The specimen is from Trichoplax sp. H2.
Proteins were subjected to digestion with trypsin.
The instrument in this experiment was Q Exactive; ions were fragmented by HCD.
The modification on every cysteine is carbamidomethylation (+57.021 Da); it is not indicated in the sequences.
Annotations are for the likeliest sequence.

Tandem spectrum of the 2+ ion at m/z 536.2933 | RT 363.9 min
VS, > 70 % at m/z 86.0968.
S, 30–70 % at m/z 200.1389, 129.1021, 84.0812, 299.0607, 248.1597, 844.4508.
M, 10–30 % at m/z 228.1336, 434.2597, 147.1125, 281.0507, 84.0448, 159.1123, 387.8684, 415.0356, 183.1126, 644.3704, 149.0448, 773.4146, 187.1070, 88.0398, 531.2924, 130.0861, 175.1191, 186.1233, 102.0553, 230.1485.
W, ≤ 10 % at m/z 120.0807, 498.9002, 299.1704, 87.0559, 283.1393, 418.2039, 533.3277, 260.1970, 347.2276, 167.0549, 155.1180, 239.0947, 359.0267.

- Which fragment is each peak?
  84.0448 [E-H2O immonium]; 86.0968 [L/I immonium]; 87.0559 [a(1)]; 102.0553 [E immonium]; 175.1191 [y(1)]; 200.1389 [a(2)]; 228.1336 [b(2)]; 299.1704 [b(3)]; 418.2039 [y(3)]; 531.2924 [y(4)]; 644.3704 [y(5)]; 773.4146 [y(6)]; 844.4508 [y(7)]

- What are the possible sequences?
  NLAELLNER
Reliability: almost certain, 99%
Runners-up: none found

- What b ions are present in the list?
  b2 and b3.